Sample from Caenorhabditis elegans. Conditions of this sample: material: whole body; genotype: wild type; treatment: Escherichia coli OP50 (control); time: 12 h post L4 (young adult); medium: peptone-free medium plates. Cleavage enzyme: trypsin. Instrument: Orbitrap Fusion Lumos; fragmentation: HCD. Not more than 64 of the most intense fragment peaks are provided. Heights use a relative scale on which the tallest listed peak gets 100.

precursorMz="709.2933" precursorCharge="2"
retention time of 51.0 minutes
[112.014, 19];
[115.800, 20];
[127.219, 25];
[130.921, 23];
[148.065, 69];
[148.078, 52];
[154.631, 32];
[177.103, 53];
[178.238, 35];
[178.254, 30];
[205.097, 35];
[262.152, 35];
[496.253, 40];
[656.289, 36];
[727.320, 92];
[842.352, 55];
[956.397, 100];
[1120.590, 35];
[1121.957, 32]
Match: GFEQNDAC[+57.0215]YASR
Chance of being right: 0.99
Modified residues: carbamidomethylation on C8
Chemical formula: C58H84N18O22S
Error: -0.6 ppm
Cleavages seen: 7 of 11
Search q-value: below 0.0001
Source protein: ShKT domain-containing protein (tyr-2, Q9XUS8)
Taxon: Caenorhabditis elegans
Order not shown by the fragments: G1-F2, E3-Q4, Y9-A10, S11-R12
Peak assignments: 262.15 -> y2+ +SR; 496.25 -> y4+ +YA; 656.29 -> y5+ +C[+57.0215]; 727.32 -> y6+ +A; 842.35 -> y7+ +D; 956.40 -> y8+ +N; 205.10 -> b2+ +GF; 177.10 -> a2+